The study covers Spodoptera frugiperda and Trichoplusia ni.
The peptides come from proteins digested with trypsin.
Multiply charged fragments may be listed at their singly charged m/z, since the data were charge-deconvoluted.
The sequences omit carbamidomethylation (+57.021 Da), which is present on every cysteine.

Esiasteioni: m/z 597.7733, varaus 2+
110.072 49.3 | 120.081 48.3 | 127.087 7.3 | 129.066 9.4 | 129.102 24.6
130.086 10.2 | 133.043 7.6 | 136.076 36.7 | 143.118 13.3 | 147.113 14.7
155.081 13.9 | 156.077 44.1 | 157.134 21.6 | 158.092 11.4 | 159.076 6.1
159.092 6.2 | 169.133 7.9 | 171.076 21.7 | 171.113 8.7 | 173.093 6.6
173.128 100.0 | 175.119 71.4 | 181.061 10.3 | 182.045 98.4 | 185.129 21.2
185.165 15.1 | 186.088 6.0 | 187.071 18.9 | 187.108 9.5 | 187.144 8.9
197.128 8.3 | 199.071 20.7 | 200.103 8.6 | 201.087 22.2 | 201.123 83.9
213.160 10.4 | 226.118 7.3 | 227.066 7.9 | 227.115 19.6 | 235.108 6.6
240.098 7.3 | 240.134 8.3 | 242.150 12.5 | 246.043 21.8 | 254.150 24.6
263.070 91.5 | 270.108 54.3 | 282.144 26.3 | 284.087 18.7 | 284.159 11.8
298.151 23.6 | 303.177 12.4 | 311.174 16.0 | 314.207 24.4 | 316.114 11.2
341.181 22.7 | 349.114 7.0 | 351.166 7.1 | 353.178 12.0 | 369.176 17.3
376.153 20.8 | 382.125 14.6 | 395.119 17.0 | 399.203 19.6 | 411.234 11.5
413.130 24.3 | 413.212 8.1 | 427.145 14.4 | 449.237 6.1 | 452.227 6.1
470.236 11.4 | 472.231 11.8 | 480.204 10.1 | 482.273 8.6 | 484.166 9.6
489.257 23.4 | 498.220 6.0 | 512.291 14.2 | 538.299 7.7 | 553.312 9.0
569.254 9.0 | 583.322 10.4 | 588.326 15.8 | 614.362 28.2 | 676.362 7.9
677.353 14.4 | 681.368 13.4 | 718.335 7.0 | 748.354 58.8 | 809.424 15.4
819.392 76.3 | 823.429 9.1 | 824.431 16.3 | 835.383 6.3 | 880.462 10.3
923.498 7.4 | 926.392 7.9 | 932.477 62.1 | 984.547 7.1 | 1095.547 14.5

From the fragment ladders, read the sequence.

Neutral mass 1193.532 Da (precursor m/z 597.7733, 2+).

y series from the C-terminal end, starting value H2O + H+ (19.018):
y1 175.119: +156.101 = R
y2 303.177: +128.058 = Q
y3 489.257: +186.080 = W
y4 588.326: +99.069 = V
y5 748.354: +160.028 = C(+57.02)
y6 819.392: +71.038 = A
y7 932.477: +113.085 = L/I
From the last y ion to the intact peptide (MH+): 262.06 = a gap that may be D + M(+15.99), or M + M (this step gives no order)

From a start of one proton (1.007), the b ions read from the N-terminal end:
b2 263.070: +262.063 = a gap that may be D + M(+15.99), or M + M (this step gives no order)
b3 376.153: +113.083 = L/I

What the steps support is {262.063}LACVWQR; they leave the rest open. I and L are not distinguished.

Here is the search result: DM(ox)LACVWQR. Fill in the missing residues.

The gap of 262.063 is DM(ox), calculated 262.062.
Calculated mass 1193.532 Da; observed 1193.532 Da.

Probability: 99%
Marked peaks: 133.043 Imm-C(cam); 158.092 y1-NH3; 159.092 Imm-W; 175.119 y1; 199.071 b2-CH4SO; 263.070 b2; 303.177 y2; 376.153 b3; 472.231 y3-NH3; 489.257 y3; 588.326 y4; 748.354 y5; 819.392 y6; 932.477 y7